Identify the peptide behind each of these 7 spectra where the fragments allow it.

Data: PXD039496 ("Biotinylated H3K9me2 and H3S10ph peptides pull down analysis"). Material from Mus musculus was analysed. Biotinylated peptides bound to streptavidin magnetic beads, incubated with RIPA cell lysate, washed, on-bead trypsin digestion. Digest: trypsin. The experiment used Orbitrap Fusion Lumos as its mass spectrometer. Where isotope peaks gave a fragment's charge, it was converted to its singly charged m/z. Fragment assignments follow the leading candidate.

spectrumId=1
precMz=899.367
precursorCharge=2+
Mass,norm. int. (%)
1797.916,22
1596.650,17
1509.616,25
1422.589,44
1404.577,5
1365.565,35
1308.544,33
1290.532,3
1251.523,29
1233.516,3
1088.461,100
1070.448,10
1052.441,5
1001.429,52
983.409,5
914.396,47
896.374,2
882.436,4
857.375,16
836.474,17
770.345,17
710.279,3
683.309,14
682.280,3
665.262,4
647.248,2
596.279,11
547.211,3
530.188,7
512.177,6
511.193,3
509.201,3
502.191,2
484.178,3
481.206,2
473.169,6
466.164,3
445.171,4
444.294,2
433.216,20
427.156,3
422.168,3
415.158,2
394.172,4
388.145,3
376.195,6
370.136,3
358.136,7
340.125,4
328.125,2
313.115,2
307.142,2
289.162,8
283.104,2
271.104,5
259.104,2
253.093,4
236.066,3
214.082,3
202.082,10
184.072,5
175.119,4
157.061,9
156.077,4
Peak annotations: y1 at 175.119, y3 at 289.162, y4 at 376.195, y5 at 433.216, y6 at 596.279, y7 at 683.309, y8 at 770.345, y9 at 857.375, y10 at 914.396, y11 at 1001.429, y12 at 1088.461, y13 at 1251.523, y14 at 1308.544, y15 at 1365.565, y16 at 1422.589, y17 at 1509.616, y18 at 1596.650, b2 at 202.082, b7 at 547.211, b8 at 710.279, y11-18 at 983.409, y12-18 at 1070.448, y13-18 at 1233.516, y14-18 at 1290.532, y16-18 at 1404.577, b2-18 at 184.072, b3-18 at 271.104, b4-18 at 358.136, b5-18 at 415.158, a8 at 682.280, internal-SGGG at 259.104
ID: [+57.0215]-GSSSGGGYSSGSSSYGSGGR
Match probability: 50%
Precursor neutral mass: 1796.719 Da

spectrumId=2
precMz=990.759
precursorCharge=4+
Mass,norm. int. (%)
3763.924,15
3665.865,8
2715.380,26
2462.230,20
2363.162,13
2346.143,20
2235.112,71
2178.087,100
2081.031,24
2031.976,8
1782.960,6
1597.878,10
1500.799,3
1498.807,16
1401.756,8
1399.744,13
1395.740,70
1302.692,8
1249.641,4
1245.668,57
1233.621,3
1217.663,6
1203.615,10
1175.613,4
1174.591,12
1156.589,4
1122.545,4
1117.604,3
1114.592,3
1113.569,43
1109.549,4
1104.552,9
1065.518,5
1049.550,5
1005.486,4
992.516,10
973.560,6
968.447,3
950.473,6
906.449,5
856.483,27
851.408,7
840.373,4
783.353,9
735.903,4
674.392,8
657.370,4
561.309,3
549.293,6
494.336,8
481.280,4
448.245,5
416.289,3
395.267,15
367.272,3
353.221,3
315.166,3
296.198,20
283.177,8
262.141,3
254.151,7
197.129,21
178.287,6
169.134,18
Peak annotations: -
ID: not identified
Precursor neutral mass: 3959.007 Da

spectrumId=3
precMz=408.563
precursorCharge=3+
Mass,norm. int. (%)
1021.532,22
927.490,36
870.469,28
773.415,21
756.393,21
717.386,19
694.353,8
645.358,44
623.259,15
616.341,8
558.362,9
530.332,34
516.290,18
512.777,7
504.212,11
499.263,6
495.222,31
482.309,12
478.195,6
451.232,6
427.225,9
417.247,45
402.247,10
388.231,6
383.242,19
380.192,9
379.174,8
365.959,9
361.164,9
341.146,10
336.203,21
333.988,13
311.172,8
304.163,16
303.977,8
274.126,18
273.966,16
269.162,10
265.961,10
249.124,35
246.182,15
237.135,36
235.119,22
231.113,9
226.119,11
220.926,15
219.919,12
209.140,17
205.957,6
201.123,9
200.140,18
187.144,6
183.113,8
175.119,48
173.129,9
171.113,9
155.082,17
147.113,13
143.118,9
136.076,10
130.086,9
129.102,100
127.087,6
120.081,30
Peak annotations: y1 at 175.119, y2 at 304.163, y3 at 417.247, y4 at 530.332, y5 at 645.358, y6 at 773.415, y7 at 870.469, y8 at 927.490, y9^2 at 512.777, b2 at 200.140, b7 at 694.353, y6-17 at 756.393, y7-17^2 at 427.225, b2-17 at 183.113, b4-18 at 336.203, internal-PQD at 341.146, internal-PGPQ at 380.192, internal-PGPQD at 495.222
ID: AKPGPQDIIER
Match probability: 98%
Molecular formula: C53H90N16O17
Theoretical neutral mass: 1222.6670 Da
Precursor neutral mass: 1222.667 Da

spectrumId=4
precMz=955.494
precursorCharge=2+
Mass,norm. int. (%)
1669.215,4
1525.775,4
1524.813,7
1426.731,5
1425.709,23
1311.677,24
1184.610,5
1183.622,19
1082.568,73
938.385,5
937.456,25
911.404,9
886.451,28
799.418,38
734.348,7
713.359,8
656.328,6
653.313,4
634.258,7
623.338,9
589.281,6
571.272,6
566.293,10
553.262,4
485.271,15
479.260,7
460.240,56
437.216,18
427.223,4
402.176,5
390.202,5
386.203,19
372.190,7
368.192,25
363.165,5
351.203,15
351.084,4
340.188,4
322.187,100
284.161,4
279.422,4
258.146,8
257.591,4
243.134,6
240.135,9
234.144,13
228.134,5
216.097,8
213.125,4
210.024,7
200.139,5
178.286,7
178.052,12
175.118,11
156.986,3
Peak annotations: y2 at 234.144, y4 at 460.240, y5 at 589.281, y7 at 799.418, y8 at 886.451, y10 at 1082.568, y11 at 1183.622, y13 at 1311.677, y14 at 1425.709, y14^2 at 713.359, b2 at 258.146, b3 at 386.203, b4 at 485.271, y5-18 at 571.272, b2-18 at 240.135, b3-18 at 368.192, internal-QV-28 at 200.139, internal-SQ at 216.097, internal-QV at 228.134, internal-IE at 243.134, internal-PVS at 284.161, internal-PIE at 340.188, internal-PVSPIE at 623.338, internal-PIEPES at 653.313
ID: [+57.0215]-LSQVNGATPVSPIEPESK
Match probability: 70%
Precursor neutral mass: 1908.973 Da

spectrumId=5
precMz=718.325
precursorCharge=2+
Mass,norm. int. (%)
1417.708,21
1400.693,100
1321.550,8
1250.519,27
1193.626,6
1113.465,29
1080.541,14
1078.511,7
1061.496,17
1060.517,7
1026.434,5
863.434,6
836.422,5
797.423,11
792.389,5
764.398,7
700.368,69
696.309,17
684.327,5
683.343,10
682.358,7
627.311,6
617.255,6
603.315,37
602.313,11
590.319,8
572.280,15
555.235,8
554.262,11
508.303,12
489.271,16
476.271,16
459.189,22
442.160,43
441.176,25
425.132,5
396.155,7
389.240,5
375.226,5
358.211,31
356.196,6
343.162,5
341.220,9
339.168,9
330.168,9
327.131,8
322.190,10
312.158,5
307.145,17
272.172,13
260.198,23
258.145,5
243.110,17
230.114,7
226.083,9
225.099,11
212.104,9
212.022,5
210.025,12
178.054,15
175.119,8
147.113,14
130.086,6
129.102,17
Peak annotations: y1 at 147.113, y2 at 307.145, y5 at 696.309, y8 at 1026.434, y9 at 1113.465, y10 at 1250.519, y11 at 1321.550, b3 at 322.190, y1-18 at 129.102, y1-17 at 130.086, y10-17^2 at 617.255
ID: IAHSSENPYEC[+57.0215]K picked at isotope +1
Match probability: 85%
Molecular formula: C60H91N17O22S
Theoretical neutral mass: 1433.6245 Da
Precursor neutral mass: 1434.635 Da (M+1 peak)

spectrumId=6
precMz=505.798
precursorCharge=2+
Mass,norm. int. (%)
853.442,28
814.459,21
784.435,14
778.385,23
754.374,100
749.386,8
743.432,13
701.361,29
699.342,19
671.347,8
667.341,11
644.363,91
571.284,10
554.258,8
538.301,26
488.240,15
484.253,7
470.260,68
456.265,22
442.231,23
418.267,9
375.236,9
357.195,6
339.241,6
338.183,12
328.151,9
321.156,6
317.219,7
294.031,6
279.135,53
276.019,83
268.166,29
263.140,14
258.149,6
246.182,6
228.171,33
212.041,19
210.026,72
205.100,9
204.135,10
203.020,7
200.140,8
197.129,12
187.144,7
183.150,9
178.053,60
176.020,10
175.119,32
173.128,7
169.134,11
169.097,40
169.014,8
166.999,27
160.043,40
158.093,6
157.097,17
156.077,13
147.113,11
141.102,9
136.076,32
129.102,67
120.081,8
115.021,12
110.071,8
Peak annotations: -
ID: not identified
Precursor neutral mass: 1009.581 Da

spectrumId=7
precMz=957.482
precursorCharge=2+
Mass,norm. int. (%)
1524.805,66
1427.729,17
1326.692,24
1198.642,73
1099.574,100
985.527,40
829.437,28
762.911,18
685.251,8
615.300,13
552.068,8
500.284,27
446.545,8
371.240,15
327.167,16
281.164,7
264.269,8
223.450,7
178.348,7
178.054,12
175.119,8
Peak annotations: y1 at 175.119, y3 at 371.240, y4 at 500.284, y5 at 615.300, y7 at 829.437, y9 at 985.527, y10 at 1099.574, y11 at 1198.642, y12 at 1326.692, y13 at 1427.729, y14 at 1524.805, y14^2 at 762.911, internal-PTQ at 327.167
ID: SSTNPTQVNGVTIDEPVR
Match probability: 99%
Molecular formula: C79H132N24O31
Theoretical neutral mass: 1912.9490 Da
Precursor neutral mass: 1912.949 Da
Termini: one end was not made by the enzyme